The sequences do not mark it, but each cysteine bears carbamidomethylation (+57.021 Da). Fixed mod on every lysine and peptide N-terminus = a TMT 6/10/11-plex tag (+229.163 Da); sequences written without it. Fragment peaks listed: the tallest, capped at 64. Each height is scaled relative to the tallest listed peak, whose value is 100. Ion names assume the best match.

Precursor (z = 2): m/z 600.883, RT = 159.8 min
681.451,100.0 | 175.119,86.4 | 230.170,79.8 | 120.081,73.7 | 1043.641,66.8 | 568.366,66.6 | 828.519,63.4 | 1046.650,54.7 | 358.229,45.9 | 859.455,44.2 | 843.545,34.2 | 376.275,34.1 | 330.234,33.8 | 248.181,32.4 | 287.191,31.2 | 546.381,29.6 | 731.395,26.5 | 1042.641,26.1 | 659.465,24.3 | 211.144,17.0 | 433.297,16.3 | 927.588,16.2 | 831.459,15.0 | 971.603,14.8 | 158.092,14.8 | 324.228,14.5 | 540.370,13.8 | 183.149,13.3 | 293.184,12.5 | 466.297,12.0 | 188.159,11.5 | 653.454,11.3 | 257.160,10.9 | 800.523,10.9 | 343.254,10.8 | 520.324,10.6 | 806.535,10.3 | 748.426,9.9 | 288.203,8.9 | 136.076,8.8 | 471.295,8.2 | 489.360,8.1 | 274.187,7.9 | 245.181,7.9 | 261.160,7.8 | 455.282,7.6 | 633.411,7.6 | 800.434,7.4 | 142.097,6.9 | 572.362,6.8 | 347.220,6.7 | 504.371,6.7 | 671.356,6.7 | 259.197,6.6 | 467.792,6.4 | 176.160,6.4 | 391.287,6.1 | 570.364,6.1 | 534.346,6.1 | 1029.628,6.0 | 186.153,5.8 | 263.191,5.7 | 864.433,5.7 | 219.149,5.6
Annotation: y1 (175.119), y2 (274.187), y4 (520.324), y5 (633.411), y7 (843.545), b1 (287.191), b2 (358.229), b3 (455.282), b4 (568.366), b5 (681.451), b6 (828.519), b7 (927.588), y1-NH3 (158.092), y2-NH3 (257.160), a1 (259.197), a2 (330.234), a4 (540.370), a5 (653.454), a6 (800.523), int(PL-CO) (183.149), int(PL) (211.144), int(LF) (261.160), int(PLL) (324.228), int(PLLF) (471.295), int(PLLFV) (570.364), F immonium (120.081), intact tag (230.170)
Top candidate: GAPLLFVVR
Estimated confidence: 90%
Molecular formula: C55[13C]4H98N13[15N]O12; Calculated mass: 1199.7593 Da; Matched intensity: 58%; Source protein: SID1 transmembrane family member 2 (SIDT2, Q8NBJ9); Residues: 77-85; Organism: Homo sapiens; Residues the ladder does not order: none

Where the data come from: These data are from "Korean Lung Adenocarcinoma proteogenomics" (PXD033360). The sample was sourced from Homo sapiens. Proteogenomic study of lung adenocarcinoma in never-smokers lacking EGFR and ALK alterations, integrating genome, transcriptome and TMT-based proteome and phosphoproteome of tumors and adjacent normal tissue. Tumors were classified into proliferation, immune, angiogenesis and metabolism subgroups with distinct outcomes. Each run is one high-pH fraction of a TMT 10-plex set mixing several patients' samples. Recorded for this sample: material: lung tissue; clinical group: never-smoker lung adenocarcinoma without EGFR or ALK alteration; extract: tryptic peptides, high-pH reversed-phase fraction, global proteome; fraction: 2. Protease used: trypsin. Precursors were fragmented using HCD; instrument: Q Exactive.